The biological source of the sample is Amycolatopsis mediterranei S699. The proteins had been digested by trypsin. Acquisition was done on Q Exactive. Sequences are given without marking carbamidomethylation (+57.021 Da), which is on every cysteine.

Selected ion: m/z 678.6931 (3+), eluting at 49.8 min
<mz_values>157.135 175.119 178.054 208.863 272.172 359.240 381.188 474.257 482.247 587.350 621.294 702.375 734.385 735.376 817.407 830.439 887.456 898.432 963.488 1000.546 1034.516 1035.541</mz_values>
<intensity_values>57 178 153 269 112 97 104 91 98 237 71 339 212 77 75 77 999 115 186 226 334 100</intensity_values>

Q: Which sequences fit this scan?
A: SPDLHAITQALGQDEVLAR, probability 99%

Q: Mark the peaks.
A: {"175.119": "y1", "359.240": "y3", "482.247": "b9++", "587.350": "y5", "621.294": "b6", "702.375": "y6", "734.385": "b7", "817.407": "b8-H2O", "830.439": "y7", "887.456": "y8", "963.488": "b9", "1000.546": "y9", "1034.516": "b10"}